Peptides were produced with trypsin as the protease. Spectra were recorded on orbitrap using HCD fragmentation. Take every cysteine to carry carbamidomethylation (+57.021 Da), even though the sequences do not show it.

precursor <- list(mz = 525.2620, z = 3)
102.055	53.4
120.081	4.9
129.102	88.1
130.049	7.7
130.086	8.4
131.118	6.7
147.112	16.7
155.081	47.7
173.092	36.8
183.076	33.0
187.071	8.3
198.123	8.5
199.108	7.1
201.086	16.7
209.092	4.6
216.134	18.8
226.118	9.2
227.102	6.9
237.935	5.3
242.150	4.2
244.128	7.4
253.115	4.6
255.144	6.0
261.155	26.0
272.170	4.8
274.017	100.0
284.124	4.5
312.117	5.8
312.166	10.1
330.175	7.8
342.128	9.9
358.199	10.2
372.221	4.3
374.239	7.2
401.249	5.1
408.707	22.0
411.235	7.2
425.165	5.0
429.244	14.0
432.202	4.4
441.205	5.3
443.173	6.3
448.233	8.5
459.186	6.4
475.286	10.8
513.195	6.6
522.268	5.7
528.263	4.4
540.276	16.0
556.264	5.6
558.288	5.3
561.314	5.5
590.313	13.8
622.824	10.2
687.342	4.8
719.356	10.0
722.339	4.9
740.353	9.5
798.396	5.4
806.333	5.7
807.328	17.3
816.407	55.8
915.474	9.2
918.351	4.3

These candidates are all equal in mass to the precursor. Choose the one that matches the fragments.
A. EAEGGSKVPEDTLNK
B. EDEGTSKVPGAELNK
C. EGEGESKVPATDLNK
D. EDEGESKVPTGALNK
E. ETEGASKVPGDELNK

A fits best. b and y ion matches: 12 for A, 3 for B, 6 for C, 3 for D and 3 for E.

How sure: 99%
Ion assignments:
  102.055 a1
  129.102 y1-H2O
  130.086 y1-NH3
  147.112 y1
  173.092 a2
  183.076 b2-H2O
  187.071 int(EG)
  198.123 int(SK-H2O)
  199.108 int(PE-CO)
  201.086 b2
  209.092 int(PE-H2O)
  216.134 int(SK)
  227.102 int(PE)
  244.128 y2-NH3
  261.155 y2
  312.117 b3-H2O
  330.175 int(GGSK)
  342.128 int(PED)
  372.221 int(GSKV)
  374.239 y3
  408.707 y7²⁺
  443.173 int(PEDT)
  475.286 y4
  513.195 b6-H2O
  556.264 int(PEDTL)
  590.313 y5
  622.824 y12²⁺
  687.342 y13²⁺
  719.356 y6
  740.353 b8-H2O
  798.396 y7-H2O
  816.407 y7
  915.474 y8